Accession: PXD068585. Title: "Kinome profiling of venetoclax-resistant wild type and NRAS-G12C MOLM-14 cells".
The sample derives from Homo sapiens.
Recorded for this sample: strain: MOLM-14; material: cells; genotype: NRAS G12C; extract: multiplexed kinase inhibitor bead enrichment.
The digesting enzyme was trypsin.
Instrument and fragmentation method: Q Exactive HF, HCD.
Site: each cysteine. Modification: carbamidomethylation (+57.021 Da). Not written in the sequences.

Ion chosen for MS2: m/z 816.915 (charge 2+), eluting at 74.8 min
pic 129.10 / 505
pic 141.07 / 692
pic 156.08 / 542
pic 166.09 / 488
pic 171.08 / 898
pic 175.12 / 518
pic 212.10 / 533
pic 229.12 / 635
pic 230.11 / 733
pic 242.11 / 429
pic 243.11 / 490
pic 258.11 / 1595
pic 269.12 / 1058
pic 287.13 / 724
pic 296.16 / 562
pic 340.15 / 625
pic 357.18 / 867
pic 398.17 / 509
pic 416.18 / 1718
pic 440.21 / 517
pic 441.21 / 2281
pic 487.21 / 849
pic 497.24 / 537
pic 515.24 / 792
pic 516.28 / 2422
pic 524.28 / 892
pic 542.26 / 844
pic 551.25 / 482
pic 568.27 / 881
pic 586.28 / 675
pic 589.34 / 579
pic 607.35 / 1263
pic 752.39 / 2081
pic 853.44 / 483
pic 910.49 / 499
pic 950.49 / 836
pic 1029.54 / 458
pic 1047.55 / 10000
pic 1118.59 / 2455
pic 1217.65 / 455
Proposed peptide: GTQEVAPPTPLTPTSH 0.99
PTMs: none
Explained intensity: 80%
Cleavages seen: 11 of 15
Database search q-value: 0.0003
From protein: Casein kinase I isoform delta (CSNK1D, P48730)
Observed mass: 1631.815 Da
Peak identities:
- 141.07: b2-H2O
- 156.08: y1
- 212.10: internal TQ-H2O
- 229.12: internal EV
- 230.11: internal TQ
- 243.11: y2
- 258.11: internal QE
- 269.12: b3-H2O
- 287.13: b3
- 296.16: internal PPT
- 357.18: internal QEV
- 398.17: b4-H2O
- 416.18: b4
- 441.21: y4
- 497.24: b5-H2O
- 515.24: b5
- 524.28: y10++
- 542.26: y5
- 568.27: b6-H2O
- 586.28: b6
- 607.35: internal PPTPLT
- 752.39: y7
- 853.44: y8
- 950.49: y9
- 1029.54: y10-H2O
- 1047.55: y10
- 1118.59: y11
- 1217.65: y12